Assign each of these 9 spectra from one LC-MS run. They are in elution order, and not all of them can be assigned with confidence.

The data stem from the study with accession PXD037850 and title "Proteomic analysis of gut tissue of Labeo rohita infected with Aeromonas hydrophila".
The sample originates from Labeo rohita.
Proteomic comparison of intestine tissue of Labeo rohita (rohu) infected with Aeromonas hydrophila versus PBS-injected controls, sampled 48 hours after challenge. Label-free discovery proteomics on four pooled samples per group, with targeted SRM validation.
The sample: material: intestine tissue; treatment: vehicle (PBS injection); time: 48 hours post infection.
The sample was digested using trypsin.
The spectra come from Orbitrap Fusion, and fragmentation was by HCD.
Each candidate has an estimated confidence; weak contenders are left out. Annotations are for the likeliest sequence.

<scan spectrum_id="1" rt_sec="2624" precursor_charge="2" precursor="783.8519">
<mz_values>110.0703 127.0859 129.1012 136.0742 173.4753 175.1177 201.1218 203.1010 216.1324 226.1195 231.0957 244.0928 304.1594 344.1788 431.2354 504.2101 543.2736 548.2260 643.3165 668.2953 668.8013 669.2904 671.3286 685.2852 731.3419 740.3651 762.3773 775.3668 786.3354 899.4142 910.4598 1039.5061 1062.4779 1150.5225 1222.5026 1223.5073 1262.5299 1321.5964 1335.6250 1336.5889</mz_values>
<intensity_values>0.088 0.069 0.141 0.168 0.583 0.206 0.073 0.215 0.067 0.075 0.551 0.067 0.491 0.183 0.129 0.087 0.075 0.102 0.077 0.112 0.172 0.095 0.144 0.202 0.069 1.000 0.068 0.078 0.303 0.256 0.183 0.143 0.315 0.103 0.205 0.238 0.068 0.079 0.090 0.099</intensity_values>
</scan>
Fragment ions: 175.1177 (y(1) +R) | 304.1594 (y(2) +E) | 548.2260 (y(4) +ED) | 685.2852 (y(5) +H) | 786.3354 (y(6) +T) | 899.4142 (y(7) +L) | 1062.4779 (y(8) +Y) | 1222.5026 (y(9) +C(+57.02)) | 668.2953 (y(10)^2+ +L) | 231.0957 (b(2) +TE) | 344.1788 (b(3) +L) | 504.2101 (b(4) +C(+57.02)) | 1262.5299 (b(10)) | 203.1010 (a(2)) | 110.0703 (H immonium) | 136.0742 (Y immonium) | 668.8013 (y(10)^2+ isotope) | 1223.5073 (y(9) isotope)
Putative peptide: TELC(+57.02)YLTHEDER with an M+1 precursor (confident)

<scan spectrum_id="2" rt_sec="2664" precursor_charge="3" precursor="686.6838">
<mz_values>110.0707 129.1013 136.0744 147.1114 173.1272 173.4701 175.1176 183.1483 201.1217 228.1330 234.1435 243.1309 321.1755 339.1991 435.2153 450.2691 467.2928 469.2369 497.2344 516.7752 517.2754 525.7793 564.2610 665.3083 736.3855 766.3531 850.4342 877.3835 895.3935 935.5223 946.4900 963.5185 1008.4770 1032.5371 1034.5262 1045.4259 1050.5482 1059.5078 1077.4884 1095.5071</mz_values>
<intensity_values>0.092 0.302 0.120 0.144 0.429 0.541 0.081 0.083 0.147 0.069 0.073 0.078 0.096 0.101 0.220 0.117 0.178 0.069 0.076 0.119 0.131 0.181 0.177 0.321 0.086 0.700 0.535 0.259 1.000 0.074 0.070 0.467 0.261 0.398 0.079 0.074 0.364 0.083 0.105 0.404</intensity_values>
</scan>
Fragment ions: 147.1114 (y(1) +K) | 234.1435 (y(2) +S) | 321.1755 (y(3) +S) | 435.2153 (y(4) +N) | 564.2610 (y(5) +E) | 665.3083 (y(6) +T) | 766.3531 (y(7) +T) | 895.3935 (y(8) +E) | 1008.4770 (y(9) +I) | 1095.5071 (y(10) +S) | 467.2928 (b(4)) | 736.3855 (b(7) +PGN(+0.98)) | 850.4342 (b(9) +GG) | 963.5185 (b(10) +I) | 1050.5482 (b(11) +S) | 525.7793 (b(11)^2+) | 129.1013 (y(1)-H2O) | 877.3835 (y(8)-H2O) | 1077.4884 (y(10)-H2O) | 450.2691 (b(4)-NH3) | 946.4900 (b(10)-NH3) | 1032.5371 (b(11)-H2O) | 516.7752 (b(11)-H2O^2+) | 935.5223 (a(10)) | 173.1272 (internal-IS-CO) | 201.1217 (internal-IS) | 228.1330 (internal-GGI) | 243.1309 (internal-IE) | 339.1991 (internal-PIQ) | 497.2344 (internal-PGN(+0.98)GGI) | 517.2754 (b(11)-H2O^2+ isotope)
Putative peptide: KPIQPGN(+0.98)GGISIETTENSSK (probable)

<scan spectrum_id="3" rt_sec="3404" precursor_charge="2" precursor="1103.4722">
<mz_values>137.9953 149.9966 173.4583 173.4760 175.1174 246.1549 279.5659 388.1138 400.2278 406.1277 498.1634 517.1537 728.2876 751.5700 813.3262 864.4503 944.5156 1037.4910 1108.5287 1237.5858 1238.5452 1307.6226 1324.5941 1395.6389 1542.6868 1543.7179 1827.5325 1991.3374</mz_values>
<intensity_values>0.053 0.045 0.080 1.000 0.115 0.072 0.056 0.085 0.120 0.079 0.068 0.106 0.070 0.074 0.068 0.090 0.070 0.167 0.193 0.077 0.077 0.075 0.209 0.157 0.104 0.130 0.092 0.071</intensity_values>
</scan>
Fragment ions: 175.1174 (y(1) +R) | 246.1549 (y(2) +A) | 1037.4910 (y(9)) | 1108.5287 (y(10) +A) | 1237.5858 (y(11) +E) | 1324.5941 (y(12) +S) | 1395.6389 (y(13) +A) | 1542.6868 (y(14) +F) | 406.1277 (b(3) +EM(+15.99)E) | 388.1138 (b(3)-H2O) | 517.1537 (b(4)-H2O)
Putative peptide: EM(+15.99)EEQFASEAGNYQETVAR with an M+1 precursor (probable)

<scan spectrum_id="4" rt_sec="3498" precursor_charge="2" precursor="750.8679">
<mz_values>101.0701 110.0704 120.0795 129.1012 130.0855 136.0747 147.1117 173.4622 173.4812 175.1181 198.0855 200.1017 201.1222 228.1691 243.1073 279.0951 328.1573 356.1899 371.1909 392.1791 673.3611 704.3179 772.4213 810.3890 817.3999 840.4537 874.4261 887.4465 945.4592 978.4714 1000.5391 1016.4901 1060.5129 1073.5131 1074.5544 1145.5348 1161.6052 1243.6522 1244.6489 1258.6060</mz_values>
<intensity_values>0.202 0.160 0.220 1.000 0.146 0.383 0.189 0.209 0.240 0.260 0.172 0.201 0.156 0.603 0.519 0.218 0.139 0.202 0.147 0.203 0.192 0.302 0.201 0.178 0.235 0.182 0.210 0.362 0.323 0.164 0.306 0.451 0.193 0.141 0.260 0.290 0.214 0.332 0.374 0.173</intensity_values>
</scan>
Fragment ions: 175.1181 (y(1) +R) | 704.3179 (y(6)) | 817.3999 (y(7) +I) | 945.4592 (y(8) +Q) | 1016.4901 (y(9) +A) | 1145.5348 (y(10) +E) | 243.1073 (b(2) +(+57.02)-AN) | 356.1899 (b(3) +L) | 101.0701 (a(1))
Putative peptide: (+57.02)-ANLEAQIAEAEER (possible)

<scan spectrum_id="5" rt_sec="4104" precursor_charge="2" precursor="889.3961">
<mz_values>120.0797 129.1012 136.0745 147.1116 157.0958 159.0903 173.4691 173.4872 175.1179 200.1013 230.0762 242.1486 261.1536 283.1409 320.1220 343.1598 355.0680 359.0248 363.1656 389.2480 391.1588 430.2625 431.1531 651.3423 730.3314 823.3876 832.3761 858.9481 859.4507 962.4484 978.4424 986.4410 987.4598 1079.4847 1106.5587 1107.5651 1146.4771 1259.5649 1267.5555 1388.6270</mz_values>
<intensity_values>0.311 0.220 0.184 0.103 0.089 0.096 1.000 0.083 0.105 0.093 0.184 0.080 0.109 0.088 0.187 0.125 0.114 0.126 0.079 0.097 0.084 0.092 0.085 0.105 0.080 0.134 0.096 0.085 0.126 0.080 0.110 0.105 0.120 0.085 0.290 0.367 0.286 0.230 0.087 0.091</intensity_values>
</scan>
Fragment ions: 147.1116 (y(1) +K) | 261.1536 (y(2) +N) | 389.2480 (y(3) +K) | 651.3423 (y(5) +FD) | 823.3876 (y(7) +GD) | 986.4410 (y(8) +Y) | 1146.4771 (y(9) +C(+57.02)) | 1259.5649 (y(10) +L) | 320.1220 (b(3) +N(+0.98)GF) | 391.1588 (b(4) +A) | 129.1012 (y(1)-H2O) | 363.1656 (a(4)) | 120.0797 (F immonium) | 136.0745 (Y immonium)
Putative peptide: N(+0.98)GFAQLC(+57.02)YGDFDKNK (probable)

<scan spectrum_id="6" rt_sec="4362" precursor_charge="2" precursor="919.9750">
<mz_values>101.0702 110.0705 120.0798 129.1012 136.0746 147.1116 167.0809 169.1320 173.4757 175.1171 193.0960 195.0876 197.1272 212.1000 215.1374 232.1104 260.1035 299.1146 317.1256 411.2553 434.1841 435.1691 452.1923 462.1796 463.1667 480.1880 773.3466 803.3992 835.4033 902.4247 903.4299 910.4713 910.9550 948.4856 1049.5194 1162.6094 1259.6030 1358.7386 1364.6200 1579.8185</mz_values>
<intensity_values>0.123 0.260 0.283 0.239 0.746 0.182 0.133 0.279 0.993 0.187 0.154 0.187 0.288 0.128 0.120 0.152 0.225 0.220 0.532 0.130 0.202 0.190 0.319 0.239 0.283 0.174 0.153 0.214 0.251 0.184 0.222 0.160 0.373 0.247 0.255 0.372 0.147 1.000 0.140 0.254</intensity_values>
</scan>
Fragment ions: 147.1116 (y(1) +K) | 835.4033 (y(8)) | 948.4856 (y(9) +L) | 1049.5194 (y(10) +T) | 1162.6094 (y(11) +L) | 1358.7386 (y(13) +PV) | 260.1035 (b(2) +QM) | 317.1256 (b(3) +G) | 480.1880 (b(4) +Y) | 129.1012 (y(1)-H2O) | 299.1146 (b(3)-H2O) | 462.1796 (b(4)-H2O) | 463.1667 (b(4)-NH3) | 101.0702 (a(1)) | 232.1104 (a(2)) | 452.1923 (a(4)) | 910.4713 (prec-H2O^2+) | 910.9550 (prec-NH3^2+) | 169.1320 (internal-PV-CO) | 197.1272 (internal-PV) | 215.1374 (internal-LT) | 411.2553 (internal-PVLT) | 136.0746 (Y immonium)
Putative peptide: QMGYPVLTLTNTATEAK with an M+1 precursor (probable)

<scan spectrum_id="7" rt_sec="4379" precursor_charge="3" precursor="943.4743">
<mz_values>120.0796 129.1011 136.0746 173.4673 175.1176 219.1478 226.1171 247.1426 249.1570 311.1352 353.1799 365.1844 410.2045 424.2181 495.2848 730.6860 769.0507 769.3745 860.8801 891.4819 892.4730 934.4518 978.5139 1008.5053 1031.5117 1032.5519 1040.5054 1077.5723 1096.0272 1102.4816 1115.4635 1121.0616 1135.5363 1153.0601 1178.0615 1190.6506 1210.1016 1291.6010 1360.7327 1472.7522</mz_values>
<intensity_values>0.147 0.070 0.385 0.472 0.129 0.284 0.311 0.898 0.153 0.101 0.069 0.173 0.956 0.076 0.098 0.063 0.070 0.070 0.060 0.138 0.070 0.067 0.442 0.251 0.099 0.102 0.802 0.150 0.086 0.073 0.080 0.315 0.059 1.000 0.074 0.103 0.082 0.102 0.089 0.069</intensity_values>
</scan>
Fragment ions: 175.1176 (y(1) +R) | 891.4819 (y(9)) | 978.5139 (y(10) +S) | 1077.5723 (y(11) +V) | 1040.5054 (y(20)^2+) | 1153.0601 (y(22)^2+ +PQ) | 247.1426 (b(2) +VF) | 410.2045 (b(3) +Y) | 1096.0272 (y(21)-NH3^2+) | 219.1478 (a(2)) | 226.1171 (internal-PQ) | 311.1352 (internal-FY) | 424.2181 (internal-FYI) | 120.0796 (F immonium) | 136.0746 (Y immonium)
Putative peptide: VFYIPQP(+15.99)GDSEKMELVSGGTTSTVLR with an M+1 precursor (likely); else VFYIPQPGDSEKM(+15.99)ELVSGGTTSTVLR with an M+1 precursor (unlikely)
These differ only in where the modification sits.

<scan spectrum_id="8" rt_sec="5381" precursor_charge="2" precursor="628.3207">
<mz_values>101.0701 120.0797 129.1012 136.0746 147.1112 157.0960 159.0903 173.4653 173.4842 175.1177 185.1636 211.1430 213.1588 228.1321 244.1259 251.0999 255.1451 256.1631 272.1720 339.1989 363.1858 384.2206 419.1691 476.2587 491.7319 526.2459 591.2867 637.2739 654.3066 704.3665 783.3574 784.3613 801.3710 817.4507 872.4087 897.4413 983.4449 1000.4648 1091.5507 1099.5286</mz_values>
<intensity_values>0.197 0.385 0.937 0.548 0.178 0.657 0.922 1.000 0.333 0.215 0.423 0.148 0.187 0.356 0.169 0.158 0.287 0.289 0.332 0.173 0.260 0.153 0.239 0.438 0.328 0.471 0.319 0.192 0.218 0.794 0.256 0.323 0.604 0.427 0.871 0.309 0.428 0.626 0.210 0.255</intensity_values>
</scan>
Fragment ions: 147.1112 (y(1) +K) | 363.1858 (y(3) +TD) | 526.2459 (y(4) +Y) | 654.3066 (y(5) +Q) | 801.3710 (y(6) +F) | 872.4087 (y(7) +A) | 1000.4648 (y(8) +Q) | 1099.5286 (y(9) +V) | 157.0960 (b(1) +(+43.01)-L) | 256.1631 (b(2) +V) | 384.2206 (b(3) +Q) | 244.1259 (y(2)-H2O) | 637.2739 (y(5)-NH3) | 783.3574 (y(6)-H2O) | 983.4449 (y(8)-NH3) | 491.7319 (y(8)-H2O^2+) | 129.1012 (a(1)) | 228.1321 (internal-VQ) | 101.0701 (Q immonium) | 120.0797 (F immonium) | 136.0746 (Y immonium)
Putative peptide: (+43.01)-LVQAFQYTDK (probable)

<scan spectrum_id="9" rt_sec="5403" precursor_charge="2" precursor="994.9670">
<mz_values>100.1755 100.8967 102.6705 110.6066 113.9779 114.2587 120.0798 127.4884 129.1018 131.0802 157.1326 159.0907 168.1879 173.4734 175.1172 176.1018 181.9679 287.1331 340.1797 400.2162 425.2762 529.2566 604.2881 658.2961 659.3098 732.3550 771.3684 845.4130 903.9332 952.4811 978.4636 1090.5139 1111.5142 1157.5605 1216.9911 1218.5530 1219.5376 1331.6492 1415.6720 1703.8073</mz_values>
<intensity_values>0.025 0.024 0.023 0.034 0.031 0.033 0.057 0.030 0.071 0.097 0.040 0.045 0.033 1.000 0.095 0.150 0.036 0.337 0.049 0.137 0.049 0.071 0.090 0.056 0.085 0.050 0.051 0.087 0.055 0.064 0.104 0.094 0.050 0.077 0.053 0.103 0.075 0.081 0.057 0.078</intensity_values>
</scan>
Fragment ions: 604.2881 (y(6)) | 732.3550 (y(7) +Q) | 1218.5530 (y(11)) | 1331.6492 (y(12) +L) | 287.1331 (b(2) +(+57.02)-TQ) | 400.2162 (b(3) +L) | 529.2566 (b(4) +E) | 658.2961 (b(5) +E) | 771.3684 (b(6) +L) | 129.1018 (y(1)-H2O) | 131.0802 (a(1))
Putative peptide: (+57.02)-TQLEELEDELQAAEDAK (possible)